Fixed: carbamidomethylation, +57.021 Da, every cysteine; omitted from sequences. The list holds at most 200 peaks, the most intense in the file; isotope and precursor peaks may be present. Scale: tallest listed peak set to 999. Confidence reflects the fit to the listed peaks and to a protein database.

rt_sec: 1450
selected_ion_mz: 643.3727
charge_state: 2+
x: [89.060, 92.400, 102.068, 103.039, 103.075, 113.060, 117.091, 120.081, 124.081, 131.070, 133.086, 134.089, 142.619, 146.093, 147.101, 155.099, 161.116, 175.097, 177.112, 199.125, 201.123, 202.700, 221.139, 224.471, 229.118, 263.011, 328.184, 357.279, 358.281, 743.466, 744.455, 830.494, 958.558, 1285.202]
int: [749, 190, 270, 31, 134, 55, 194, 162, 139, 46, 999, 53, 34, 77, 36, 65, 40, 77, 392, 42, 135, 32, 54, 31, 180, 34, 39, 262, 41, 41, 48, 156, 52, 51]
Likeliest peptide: DLVQSAIDLIAK (confidence 80%)
Measured neutral mass: 1284.731 Da
Assigned peaks: 201.123 = a(2), 229.118 = b(2), 328.184 = b(3), 743.466 = y(7), 830.494 = y(8), 958.558 = y(9)

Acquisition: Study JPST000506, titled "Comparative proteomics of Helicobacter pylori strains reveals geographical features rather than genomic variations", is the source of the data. The digestion used trypsin.